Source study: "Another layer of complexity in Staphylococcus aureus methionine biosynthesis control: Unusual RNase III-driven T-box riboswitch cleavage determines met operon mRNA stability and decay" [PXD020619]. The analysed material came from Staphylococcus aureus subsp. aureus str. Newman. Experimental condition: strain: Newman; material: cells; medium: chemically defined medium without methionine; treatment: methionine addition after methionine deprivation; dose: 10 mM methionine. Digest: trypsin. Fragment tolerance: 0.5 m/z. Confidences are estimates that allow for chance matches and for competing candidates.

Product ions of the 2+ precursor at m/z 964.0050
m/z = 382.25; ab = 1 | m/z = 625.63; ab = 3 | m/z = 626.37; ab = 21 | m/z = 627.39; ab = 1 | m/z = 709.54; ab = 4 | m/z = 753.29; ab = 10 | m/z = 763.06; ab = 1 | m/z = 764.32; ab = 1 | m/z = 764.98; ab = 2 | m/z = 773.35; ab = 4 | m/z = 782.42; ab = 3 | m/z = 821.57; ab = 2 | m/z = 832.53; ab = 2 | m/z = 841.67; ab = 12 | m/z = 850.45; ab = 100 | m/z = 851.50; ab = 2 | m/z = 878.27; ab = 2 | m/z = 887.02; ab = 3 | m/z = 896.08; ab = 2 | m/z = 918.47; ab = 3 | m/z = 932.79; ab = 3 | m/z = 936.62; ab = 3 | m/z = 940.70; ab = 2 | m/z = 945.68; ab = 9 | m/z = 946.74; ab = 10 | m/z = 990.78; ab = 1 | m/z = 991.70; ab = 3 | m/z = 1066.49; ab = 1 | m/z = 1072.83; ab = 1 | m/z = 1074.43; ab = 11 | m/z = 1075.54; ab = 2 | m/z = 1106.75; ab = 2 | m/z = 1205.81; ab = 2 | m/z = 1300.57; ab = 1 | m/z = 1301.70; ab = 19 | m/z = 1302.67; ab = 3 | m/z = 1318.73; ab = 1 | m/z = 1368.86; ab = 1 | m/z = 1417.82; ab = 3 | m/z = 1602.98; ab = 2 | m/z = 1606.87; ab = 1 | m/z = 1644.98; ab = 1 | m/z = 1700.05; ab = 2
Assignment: VQPPHYVDK[Label:13C(6)15N(2)]NDPFVQK[Label:13C(6)15N(2)] (99%)
Mods: a heavy SILAC label on K9 and a heavy SILAC label on K16
Elemental formula: C76[13C]12H131N19[15N]4O25
Mass error: -0.8 ppm
Share of listed intensity explained: 70%
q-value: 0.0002
Protein: Putative dipeptidase SAV1751 (SAV1751, Q7A2R1)
Position in protein: 380-395
Marked peaks:
* 626.37 = y5
* 627.39 = y5 iso1
* 753.29 = y12(2+)
* 821.57 = b7
* 841.67 = y14-H2O(2+)
* 850.45 = y14(2+)
* 887.02 = b15(2+)
* 918.47 = b8-H2O
* 936.62 = b8
* 991.70 = y8
* 1106.75 = y9
* 1301.70 = b11
* 1302.67 = b11 iso1
* 1644.98 = b14
* 1700.05 = y14